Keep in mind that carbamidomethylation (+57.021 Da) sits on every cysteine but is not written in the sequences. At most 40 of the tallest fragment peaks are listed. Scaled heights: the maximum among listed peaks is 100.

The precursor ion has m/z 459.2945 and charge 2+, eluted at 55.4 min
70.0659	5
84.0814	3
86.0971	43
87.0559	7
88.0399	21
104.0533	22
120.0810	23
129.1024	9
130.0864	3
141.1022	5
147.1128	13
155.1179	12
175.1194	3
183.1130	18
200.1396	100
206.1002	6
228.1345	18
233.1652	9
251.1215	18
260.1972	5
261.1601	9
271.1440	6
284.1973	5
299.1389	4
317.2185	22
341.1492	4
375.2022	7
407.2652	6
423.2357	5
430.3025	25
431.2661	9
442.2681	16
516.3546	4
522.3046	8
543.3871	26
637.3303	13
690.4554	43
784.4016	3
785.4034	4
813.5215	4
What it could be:
- NLFILGLK | 99%
PTMs: none; Theoretical neutral mass: 916.5746 Da; Intensity explained: 67%; Backbone bonds with an ion: 6 of 7; Protein: Slr0147 protein (slr0147, P74446); Location: 257-264; Species: Synechocystis sp.; Precursor neutral mass: 916.574 Da; Order not shown by the fragments: N1-L2
Ions assigned: 200.1396 a2; 86.0971 immonium L/I; 690.4554 y6; 543.3871 y5; 430.3025 y4; 120.0810 immonium F; 317.2185 y3; 228.1345 b2; 147.1128 y1; 431.2661 internal-FILG; 261.1601 internal-LF; 129.1024 y1-18; 233.1652 internal-LF-28; 87.0559 a1; 375.2022 b3; 284.1973 internal-ILG; 260.1972 y2; 84.0814 immonium K-17; 130.0864 y1-17
Probable second peptide in the scan: MFDVFTR/2 at m/z 458.22, with 175.1194 y1; 423.2357 y3; 522.3046 y4; 637.3303 y5; 784.4016 y6

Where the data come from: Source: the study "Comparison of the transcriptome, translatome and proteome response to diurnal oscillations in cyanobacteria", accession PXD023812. Organism of origin: Synechocystis sp. PCC 6803 substr. GT-I. The sample: strain: PCC 6803 substrain GT-I; material: cells; medium: BG-11; setting: turbidostat photobioreactor, artificial day-night light regime, 7% CO2. Protein cleavage by trypsin. For these measurements the instrument was Q Exactive HF and fragmentation was done by HCD.